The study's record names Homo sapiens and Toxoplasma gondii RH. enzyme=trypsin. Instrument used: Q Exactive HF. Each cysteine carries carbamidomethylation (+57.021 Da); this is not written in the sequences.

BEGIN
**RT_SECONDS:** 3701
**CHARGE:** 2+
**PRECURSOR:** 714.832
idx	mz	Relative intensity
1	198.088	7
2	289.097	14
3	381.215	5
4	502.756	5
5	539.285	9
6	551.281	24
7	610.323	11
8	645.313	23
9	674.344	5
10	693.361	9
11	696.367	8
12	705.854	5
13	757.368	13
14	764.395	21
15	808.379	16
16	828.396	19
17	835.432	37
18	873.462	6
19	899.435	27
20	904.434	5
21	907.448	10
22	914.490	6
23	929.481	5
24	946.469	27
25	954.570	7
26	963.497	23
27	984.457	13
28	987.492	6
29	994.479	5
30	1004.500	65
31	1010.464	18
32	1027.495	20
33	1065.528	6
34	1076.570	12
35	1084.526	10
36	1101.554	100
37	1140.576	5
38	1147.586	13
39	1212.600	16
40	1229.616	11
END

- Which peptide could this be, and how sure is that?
  GCALQAAM[Oxidation]ASASFK
Confidence: probable

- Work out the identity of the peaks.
  m/z 289.097: b3
m/z 381.215: y3
m/z 539.285: y5
m/z 610.323: y6
m/z 693.361: y7-CH4SO
m/z 764.395: y8-CH4SO
m/z 828.396: y8
m/z 835.432: y9-CH4SO
m/z 899.435: y9
m/z 963.497: y10-CH4SO
m/z 984.457: b11-CH4SO
m/z 1010.464: y10-NH3
m/z 1027.495: y10
m/z 1140.576: y11
Likely interfering peptide: TPQPPVYPMNAGR (2+, m/z 714.36): y6 645.313, y7 808.379, y8 907.448, y9 1004.500, y10 1101.554, y11 1229.616